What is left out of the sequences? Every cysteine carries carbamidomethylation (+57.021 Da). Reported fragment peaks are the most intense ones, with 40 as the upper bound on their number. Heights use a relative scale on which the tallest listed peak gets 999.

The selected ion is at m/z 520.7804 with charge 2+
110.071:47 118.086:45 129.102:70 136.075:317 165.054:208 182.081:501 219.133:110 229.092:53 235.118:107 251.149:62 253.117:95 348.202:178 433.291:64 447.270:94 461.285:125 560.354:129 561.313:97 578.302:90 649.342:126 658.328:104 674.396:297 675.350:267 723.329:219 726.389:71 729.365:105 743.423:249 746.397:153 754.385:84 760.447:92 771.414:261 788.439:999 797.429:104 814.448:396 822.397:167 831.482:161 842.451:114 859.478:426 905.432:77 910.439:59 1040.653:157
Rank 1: IPHIVNNAY (confidence 0.99)
Mods: none | Chemical formula: C48H73N13O13 | Mass error: +1.1 ppm | Intensity explained: 60% | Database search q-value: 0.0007 | Source protein: O-phosphoseryl-tRNA(Sec) selenium transferase (SEPSECS, Q9HD40) | Residues the ladder does not order: I1-H3
What each peak is: {"y1": 182.081, "y2": 253.117, "b3": 348.202, "b4": 461.285, "b5": 560.354, "b6": 674.396, "b7": 788.439, "b8": 859.478, "y8-NH3": 910.439, "b7-NH3": 771.414, "b8-NH3": 842.451, "a4": 433.291, "a7": 760.447, "a8": 831.482, "NN internal": 229.092, "PH internal": 235.118, "HI internal": 251.149, "PHIV internal": 447.270, "PHIVN internal": 561.313, "H immonium": 110.071, "Y immonium": 136.075}

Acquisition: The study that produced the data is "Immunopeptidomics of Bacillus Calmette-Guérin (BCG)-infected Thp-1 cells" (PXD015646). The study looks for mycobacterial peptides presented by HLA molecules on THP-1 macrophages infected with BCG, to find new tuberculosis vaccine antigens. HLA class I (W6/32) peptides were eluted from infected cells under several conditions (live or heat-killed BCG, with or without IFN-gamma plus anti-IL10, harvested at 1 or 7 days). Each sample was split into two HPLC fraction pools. The peptides were analyzed without enzymatic digestion. The mass spectrometer used for acquisition was Orbitrap Fusion Lumos.